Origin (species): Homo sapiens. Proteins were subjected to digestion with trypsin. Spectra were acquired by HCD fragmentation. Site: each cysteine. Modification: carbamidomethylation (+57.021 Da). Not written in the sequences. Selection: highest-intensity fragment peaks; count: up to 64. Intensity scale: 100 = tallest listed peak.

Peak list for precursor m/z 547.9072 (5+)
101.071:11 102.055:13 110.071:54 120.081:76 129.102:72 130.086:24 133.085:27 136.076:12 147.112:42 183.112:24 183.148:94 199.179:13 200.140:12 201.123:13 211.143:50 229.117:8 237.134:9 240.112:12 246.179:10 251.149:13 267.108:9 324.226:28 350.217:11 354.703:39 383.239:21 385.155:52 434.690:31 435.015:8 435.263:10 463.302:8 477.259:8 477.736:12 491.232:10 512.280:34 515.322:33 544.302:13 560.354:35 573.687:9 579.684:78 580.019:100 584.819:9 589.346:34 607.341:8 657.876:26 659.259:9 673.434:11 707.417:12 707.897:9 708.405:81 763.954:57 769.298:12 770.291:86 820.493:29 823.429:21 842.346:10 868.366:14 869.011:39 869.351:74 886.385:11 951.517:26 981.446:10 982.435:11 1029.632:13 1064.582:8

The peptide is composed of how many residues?
23 residues in total.

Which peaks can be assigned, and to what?
101.071 is a1; 102.055 is immonium E; 110.071 is immonium H; 120.081 is immonium F; 129.102 is y1-18; 130.086 is y1-17; 147.112 is y1; 183.148 is int. IP-28; 200.140 is a2; 201.123 is int. VE-28; 211.143 is int. IP; 229.117 is int. VE; 237.134 is int. VH; 246.179 is y2; 251.149 is int. HL; 267.108 is int. EH; 324.226 is int. IPI; 350.217 is int. LVH; 354.703 is y6^2; 383.239 is y3; 385.155 is b6-18^2; 434.690 is b7-18^2; 463.302 is int. ILVH; 491.232 is b8-18^2; 512.280 is y4; 544.302 is p-18^5; 560.354 is int. PILVH; 579.684 is y15^3; 580.019 is y15^3 isotope; 589.346 is y10^2; 657.876 is y11^2; 673.434 is int. PILVHL; 707.417 is y12^2; 708.405 is y6; 763.954 is y13^2; 769.298 is b6-18; 770.291 is b6-17; 820.493 is y14^2; 823.429 is y7; 868.366 is b7-18; 869.011 is y15^2; 869.351 is b7-17; 886.385 is b7; 951.517 is y8; 981.446 is b8-18; 982.435 is b8-17

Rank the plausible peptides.
QVCHFDVIPILVHLLKDPVEHVK
Match confidence: 99%

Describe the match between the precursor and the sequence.
The calculated value is m/z 547.9071, and the resulting error is +0.1 ppm.